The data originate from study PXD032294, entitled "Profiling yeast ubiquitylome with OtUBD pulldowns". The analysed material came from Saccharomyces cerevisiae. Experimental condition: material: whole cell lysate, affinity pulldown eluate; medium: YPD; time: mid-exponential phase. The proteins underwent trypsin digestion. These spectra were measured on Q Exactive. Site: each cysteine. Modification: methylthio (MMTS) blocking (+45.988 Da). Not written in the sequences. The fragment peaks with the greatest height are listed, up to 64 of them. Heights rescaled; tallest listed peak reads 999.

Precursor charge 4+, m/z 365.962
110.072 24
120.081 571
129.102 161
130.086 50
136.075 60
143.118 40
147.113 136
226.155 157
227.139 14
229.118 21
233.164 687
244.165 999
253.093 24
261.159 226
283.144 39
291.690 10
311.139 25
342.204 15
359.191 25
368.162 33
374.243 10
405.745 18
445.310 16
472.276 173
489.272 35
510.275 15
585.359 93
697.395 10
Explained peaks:
m/z 147.113: y1 +K
m/z 445.310: y4 +AVK
m/z 291.690: y5(2+) +H
m/z 697.395: y6 +D
m/z 405.745: y7(2+) +L
m/z 311.139: b2 +YF
m/z 368.162: b3 +G
m/z 129.102: y1-H2O
m/z 130.086: y1-NH3
m/z 283.144: a2
m/z 342.204: internal LLD
m/z 110.072: imm(H)
m/z 120.081: imm(F)
m/z 136.075: imm(Y)
Likeliest peptide: YFGLGLLDHAVKK
Confidence: 0.99
Molecular formula: C70H109N17O17
Theoretical neutral mass: 1459.8187 Da
Intensity explained: 32%
Bonds covered: 7 of 12
Measured neutral mass: 1459.819 Da
Residues whose order the peaks leave open: Y1-F2, L4-L6, A10-K12